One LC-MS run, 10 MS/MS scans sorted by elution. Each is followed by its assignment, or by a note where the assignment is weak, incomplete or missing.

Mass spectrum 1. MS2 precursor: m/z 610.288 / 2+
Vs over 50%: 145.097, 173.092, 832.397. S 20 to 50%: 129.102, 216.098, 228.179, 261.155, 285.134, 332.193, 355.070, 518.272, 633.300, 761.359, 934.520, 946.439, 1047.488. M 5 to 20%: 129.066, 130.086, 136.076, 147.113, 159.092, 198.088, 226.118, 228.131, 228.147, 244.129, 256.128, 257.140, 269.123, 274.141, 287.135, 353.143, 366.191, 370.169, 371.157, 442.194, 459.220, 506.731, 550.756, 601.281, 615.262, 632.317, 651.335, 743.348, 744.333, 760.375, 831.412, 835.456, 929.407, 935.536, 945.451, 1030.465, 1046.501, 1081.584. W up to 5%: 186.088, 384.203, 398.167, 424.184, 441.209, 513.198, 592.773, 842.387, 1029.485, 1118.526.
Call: TATNAQN[Deamidated]WANK
Confidence: 95%
Alternatives: none close
Molecular formula: C51H78N16O19; Calculated mass: 1218.5629 Da
Ions assigned:
147.113 → y1
261.155 → y2
332.193 → y3
518.272 → y4
633.300 → y5
761.359 → y6
832.397 → y7
946.439 → y8
1047.488 → y9
1118.526 → y10
173.092 → b2
274.141 → b3
459.220 → b5
129.102 → y1-H2O
130.086 → y1-NH3
244.129 → y2-NH3
744.333 → y6-NH3
929.407 → y8-NH3
1029.485 → y9-H2O
1030.465 → y9-NH3
550.756 → y10-H2O++
256.128 → b3-H2O
370.169 → b4-H2O
371.157 → b4-NH3
441.209 → b5-H2O
442.194 → b5-NH3
145.097 → a2
601.281 → precursor-H2O++
186.088 → int(NA)
198.088 → int(TN-H2O)
216.098 → int(TN)
269.123 → int(ATN-H2O)
287.135 → int(ATN)
159.092 → W immonium

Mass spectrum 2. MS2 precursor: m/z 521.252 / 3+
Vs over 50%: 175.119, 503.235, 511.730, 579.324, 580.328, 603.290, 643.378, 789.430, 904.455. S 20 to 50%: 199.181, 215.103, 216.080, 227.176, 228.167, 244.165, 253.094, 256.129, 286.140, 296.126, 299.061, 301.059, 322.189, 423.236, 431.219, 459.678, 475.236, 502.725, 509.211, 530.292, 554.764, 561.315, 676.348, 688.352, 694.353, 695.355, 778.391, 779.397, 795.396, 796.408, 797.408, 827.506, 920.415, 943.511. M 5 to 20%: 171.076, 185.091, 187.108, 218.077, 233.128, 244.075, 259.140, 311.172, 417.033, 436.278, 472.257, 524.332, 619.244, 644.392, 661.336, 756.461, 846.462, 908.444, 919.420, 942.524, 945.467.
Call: HSC[Carbamidomethyl]PHPSDVLGS[Formyl]LK
Confidence: 30%
Alternatives: something unlisted (70%)
Ions assigned:
644.392 → y6
846.462 → y8
943.511 → y9
472.257 → y9++
619.244 → b5
459.678 → b8++
509.211 → b9++

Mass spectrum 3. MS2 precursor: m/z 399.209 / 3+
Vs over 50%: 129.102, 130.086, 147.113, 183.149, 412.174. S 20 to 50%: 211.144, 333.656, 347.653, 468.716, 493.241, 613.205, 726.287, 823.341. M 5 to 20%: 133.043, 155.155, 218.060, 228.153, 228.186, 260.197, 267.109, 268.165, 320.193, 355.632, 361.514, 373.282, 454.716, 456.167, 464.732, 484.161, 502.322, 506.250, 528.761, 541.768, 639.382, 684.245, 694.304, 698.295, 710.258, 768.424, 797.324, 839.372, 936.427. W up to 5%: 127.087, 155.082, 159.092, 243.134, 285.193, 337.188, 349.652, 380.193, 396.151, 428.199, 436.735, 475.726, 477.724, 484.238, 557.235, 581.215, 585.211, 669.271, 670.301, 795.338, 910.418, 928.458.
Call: [Delta:H(2)C(2)]-IAGC[Carbamidomethyl]EHELLK
Confidence: 85%
Alternatives: something unlisted (15%)
Calculated mass: 1194.6067 Da
Ions assigned:
147.113 → y1
260.197 → y2
373.282 → y3
502.322 → y4
639.382 → y5
320.193 → y5++
768.424 → y6
928.458 → y7
464.732 → y7++
493.241 → y8++
528.761 → y9++
211.144 → b2
268.165 → b3
428.199 → b4
557.235 → b5
694.304 → b6
347.653 → b6++
823.341 → b7
412.174 → b7++
936.427 → b8
468.716 → b8++
129.102 → y1-H2O
130.086 → y1-NH3
484.238 → y8-H2O++
183.149 → a2
218.060 → int(GC[Carbamidomethyl])
243.134 → int(EL)
267.109 → int(EH)
380.193 → int(HEL)
396.151 → int(EHE)
484.161 → int(GC[Carbamidomethyl]EH)
133.043 → C(cam) immonium

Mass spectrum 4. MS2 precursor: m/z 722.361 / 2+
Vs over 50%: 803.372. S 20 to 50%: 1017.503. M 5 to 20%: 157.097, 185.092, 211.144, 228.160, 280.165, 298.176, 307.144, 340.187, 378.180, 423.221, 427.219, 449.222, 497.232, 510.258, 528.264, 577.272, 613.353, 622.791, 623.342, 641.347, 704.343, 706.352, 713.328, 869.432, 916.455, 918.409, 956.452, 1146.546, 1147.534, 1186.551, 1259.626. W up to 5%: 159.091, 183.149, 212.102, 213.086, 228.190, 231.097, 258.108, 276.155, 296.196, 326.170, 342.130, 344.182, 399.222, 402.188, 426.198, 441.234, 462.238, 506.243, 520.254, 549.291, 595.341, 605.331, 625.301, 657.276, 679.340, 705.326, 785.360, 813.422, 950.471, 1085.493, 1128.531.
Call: SPLETLPEGAAAC[Carbamidomethyl]K
Confidence: 99%
Alternatives: none close
Molecular formula: C61H102N16O22S; Calculated mass: 1442.7075 Da; Taxon: Equus caballus
Ions assigned:
307.144 → y2
378.180 → y3
449.222 → y4
520.254 → y5
577.272 → y6
803.372 → y8
402.188 → y8++
916.455 → y9
1017.503 → y10
1146.546 → y11
1259.626 → y12
185.092 → b2
298.176 → b3
427.219 → b4
528.264 → b5
641.347 → b6
785.360 → y8-H2O
1128.531 → y11-H2O
280.165 → b3-H2O
510.258 → b5-H2O
623.342 → b6-H2O
157.097 → a2
399.222 → a4
613.353 → a6
183.149 → int(PL-CO)
211.144 → int(PL)
213.086 → int(ET-H2O)
231.097 → int(ET)
258.108 → int(EGA)
326.170 → int(LET-H2O)
340.187 → int(PLE)
344.182 → int(LET)
426.198 → int(PEGAA)
441.234 → int(PLET)
497.232 → int(PEGAAA)

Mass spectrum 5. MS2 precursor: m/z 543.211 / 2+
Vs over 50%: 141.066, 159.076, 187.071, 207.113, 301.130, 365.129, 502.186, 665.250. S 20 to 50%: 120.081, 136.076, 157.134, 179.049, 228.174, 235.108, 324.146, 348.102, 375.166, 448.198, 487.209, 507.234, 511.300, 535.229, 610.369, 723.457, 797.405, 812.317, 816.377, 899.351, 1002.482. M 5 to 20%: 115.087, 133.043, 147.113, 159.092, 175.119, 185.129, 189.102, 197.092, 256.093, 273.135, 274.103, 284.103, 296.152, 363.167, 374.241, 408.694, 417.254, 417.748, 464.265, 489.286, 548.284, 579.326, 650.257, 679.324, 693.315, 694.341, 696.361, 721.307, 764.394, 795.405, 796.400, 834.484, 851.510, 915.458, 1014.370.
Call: ADSFYHWC[Carbamidomethyl]
Confidence: 99%
Alternatives: none close
Molecular formula: C50H60N12O14S; Calculated mass: 1084.4073 Da; Taxon: Equus caballus
Ions assigned:
179.049 → y1
365.129 → y2
502.186 → y3
665.250 → y4
812.317 → y5
899.351 → y6
1014.370 → y7
187.071 → b2
274.103 → b3
256.093 → b3-H2O
159.076 → a2
448.198 → int(FYH)
487.209 → int(YHW)
535.229 → int(SFYH)
120.081 → F immonium
133.043 → C(cam) immonium
136.076 → Y immonium
159.092 → W immonium

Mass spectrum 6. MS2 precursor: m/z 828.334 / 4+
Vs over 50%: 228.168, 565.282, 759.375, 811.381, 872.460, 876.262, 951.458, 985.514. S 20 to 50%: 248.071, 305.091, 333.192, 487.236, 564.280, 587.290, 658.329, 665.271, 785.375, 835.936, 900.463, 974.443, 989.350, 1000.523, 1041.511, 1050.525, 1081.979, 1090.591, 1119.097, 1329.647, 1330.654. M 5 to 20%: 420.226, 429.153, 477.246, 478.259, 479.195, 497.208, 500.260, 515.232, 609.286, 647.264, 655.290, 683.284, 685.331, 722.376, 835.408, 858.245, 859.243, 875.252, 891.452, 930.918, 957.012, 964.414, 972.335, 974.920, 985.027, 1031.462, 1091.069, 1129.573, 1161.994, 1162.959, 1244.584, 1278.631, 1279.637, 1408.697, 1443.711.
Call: C[Carbamidomethyl]PGNC[Carbamidomethyl]DN[Deamidated]GLC[Carbamidomethyl]TNSC[Carbamidomethyl]EYEDLVSNC[Carbamidomethyl]DSLKK
Confidence: 55%
Alternatives: something unlisted (45%)
Ions assigned:
951.458 → y8
1050.525 → y9
1278.631 → y11
429.153 → b4
876.262 → b8
989.350 → b9
858.245 → b8-H2O
859.243 → b8-NH3
1279.637 → y11 13C

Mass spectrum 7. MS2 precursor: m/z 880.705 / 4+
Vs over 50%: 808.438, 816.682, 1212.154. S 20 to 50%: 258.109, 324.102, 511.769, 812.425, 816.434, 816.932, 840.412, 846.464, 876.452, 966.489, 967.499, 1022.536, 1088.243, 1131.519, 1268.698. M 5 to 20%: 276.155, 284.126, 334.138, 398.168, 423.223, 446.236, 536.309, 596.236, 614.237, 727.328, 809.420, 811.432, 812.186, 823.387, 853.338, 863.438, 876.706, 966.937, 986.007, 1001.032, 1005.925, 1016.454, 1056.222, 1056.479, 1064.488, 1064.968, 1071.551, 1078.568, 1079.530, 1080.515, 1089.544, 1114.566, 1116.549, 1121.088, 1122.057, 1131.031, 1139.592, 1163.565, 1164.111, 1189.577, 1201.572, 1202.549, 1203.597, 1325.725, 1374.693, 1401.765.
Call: QEPGENSEILPGLK[Carbamidomethyl]YVRPGGGYVPNFQLFEK
Confidence: 40%
Alternatives: something unlisted (60%)
Ions assigned:
276.155 → y2
423.223 → y3
536.309 → y4
811.432 → y6
1022.536 → y8
511.769 → y8++
986.007 → y17++
1078.568 → y18++
1212.154 → y21++
808.438 → y21+++
1268.698 → y22++
1088.243 → y29+++
816.434 → y29++++
258.109 → b2
853.338 → b8-H2O
876.452 → precursor-NH3++++
284.126 → int(EPG)
398.168 → int(PGEN)
816.682 → y29++++ 13C
816.932 → y29++++ 13C2
876.706 → precursor-NH3++++ 13C

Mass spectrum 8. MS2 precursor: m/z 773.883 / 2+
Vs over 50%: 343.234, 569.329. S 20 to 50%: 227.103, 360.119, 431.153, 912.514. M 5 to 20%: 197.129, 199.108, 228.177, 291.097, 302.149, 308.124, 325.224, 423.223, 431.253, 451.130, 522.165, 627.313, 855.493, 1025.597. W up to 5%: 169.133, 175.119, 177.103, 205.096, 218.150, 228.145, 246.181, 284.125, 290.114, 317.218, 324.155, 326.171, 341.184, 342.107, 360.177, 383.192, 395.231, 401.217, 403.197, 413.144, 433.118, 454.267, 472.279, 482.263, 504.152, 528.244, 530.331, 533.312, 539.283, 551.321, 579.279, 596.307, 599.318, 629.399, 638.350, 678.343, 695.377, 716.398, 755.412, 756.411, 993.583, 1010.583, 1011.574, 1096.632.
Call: [Formyl]-FDC[Carbamidomethyl]ALGPEVVNVAK
Confidence: 85%
Alternatives: something unlisted (15%)
Molecular formula: C68H107N17O22S; Calculated mass: 1545.7497 Da; Taxon: Equus caballus
Ions assigned:
218.150 → y2
317.218 → y3
530.331 → y5
629.399 → y6
855.493 → y8
912.514 → y9
1025.597 → y10
1096.632 → y11
291.097 → b2
451.130 → b3
522.165 → b4
433.118 → b3-H2O
504.152 → b4-H2O

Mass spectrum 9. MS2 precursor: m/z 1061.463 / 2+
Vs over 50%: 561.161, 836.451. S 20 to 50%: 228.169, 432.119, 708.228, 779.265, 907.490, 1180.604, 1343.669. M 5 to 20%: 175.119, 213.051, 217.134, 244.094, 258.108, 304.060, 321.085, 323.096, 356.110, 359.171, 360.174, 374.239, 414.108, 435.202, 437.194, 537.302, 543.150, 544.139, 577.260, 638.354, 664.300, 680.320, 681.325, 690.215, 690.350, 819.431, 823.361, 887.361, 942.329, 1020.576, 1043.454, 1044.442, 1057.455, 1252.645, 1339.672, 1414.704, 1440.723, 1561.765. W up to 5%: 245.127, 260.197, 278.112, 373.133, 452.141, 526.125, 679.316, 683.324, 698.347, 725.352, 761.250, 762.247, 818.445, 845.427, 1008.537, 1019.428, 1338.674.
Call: [Formyl]-C[Carbamidomethyl]DQEFAYC[Carbamidomethyl]LAPTTYNLK
Confidence: 75%
Alternatives: something unlisted (25%)
Ions assigned:
260.197 → y2
374.239 → y3
537.302 → y4
638.354 → y5
836.451 → y7
907.490 → y8
1020.576 → y9
1180.604 → y10
1343.669 → y11
1414.704 → y12
1561.765 → y13
304.060 → b2
432.119 → b3
561.161 → b4
708.228 → b5
779.265 → b6
942.329 → b7
818.445 → y7-H2O
819.431 → y7-NH3
414.108 → b3-H2O
543.150 → b4-H2O
544.139 → b4-NH3
690.215 → b5-H2O
761.250 → b6-H2O
762.247 → b6-NH3
244.094 → int(DQ)
258.108 → int(QE)
278.112 → int(YN)
373.133 → int(DQE)
577.260 → int(PTTYN)
690.350 → int(PTTYNL)

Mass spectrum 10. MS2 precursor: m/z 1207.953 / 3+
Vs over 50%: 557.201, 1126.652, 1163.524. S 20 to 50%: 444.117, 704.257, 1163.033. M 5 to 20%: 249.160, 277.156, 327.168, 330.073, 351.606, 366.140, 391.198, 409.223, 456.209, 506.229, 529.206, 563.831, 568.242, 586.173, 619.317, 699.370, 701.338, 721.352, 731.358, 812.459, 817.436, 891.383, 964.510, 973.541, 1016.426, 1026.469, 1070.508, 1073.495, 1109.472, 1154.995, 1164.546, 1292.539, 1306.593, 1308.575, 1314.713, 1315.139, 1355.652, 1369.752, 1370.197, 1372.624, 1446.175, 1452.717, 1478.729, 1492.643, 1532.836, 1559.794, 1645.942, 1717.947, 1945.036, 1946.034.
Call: LYNLDVFQYELYNPMALYGSVPVLLAHSPHR isolated at M+2
Confidence: 90%
Alternatives: none close
Molecular formula: C170H251N41O45S; Calculated mass: 3618.8333 Da; Taxon: Equus caballus
Ions assigned:
409.223 → y3
817.436 → y7
1126.652 → y10
563.831 → y10++
1369.752 → y13
1532.836 → y14
1645.942 → y15
1945.036 → y18
277.156 → b2
391.198 → b3
619.317 → b5
964.510 → y18-NH3++
701.338 → b6-NH3
249.160 → a2
506.229 → int(YNLD)
568.242 → int(FQYE)
1946.034 → y18 13C

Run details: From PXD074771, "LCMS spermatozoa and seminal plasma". Sample from Equus caballus. Ejaculates separated into seminal plasma and sperm pellet; proteins digested and analysed by Vanquish nanoLC with Orbitrap Exploris 240 in DDA mode; Sequest HT search against horse UniProt proteome, 1% FDR. Enzymatic digestion was performed using trypsin. Fragmentation technique: HCD.